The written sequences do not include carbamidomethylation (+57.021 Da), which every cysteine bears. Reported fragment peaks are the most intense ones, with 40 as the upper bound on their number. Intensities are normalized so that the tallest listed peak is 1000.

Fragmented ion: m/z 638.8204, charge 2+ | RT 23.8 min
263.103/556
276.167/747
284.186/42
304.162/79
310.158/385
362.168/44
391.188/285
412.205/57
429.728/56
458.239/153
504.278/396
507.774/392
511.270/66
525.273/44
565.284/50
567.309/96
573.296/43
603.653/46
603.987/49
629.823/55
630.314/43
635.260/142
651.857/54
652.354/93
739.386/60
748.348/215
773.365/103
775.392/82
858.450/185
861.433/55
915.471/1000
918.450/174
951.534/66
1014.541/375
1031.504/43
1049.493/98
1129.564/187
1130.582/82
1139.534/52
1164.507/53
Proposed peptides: {"FDVGK(bio)IDTR": "90%"}
Theoretical neutral mass: 1275.6282 Da
Observed mass: 1275.626 Da
Peak annotations:
ion	m/z
b2	263.103
y2	276.167
b3	362.168
y5^2	429.728
y6^2	458.239
y4	504.278
y7^2	507.774
int. VGK(bio)	511.270
y8^2	565.284
parent-NH3^2	630.314
b5	773.365
y5	858.450
y6	915.471
y7	1014.541
y8	1129.564

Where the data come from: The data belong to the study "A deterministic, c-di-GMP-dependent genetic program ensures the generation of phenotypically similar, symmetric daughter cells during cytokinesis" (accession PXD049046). The sample comes from Myxococcus xanthus. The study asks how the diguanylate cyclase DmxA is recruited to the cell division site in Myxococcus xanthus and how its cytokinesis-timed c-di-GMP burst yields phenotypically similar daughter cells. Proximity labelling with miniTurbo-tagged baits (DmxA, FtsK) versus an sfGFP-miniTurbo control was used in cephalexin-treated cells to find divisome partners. Sample details: material: cells; treatment: biotin 100 µM and cephalexin 35 µg/ml; time: 4 h; medium: 1% CTT liquid medium; extract: streptavidin enrichment of biotinylated proteins, on-bead tryptic digest. Protein digestion was performed with trypsin. Peptides were fragmented with HCD and the spectra were recorded on Orbitrap Exploris 480.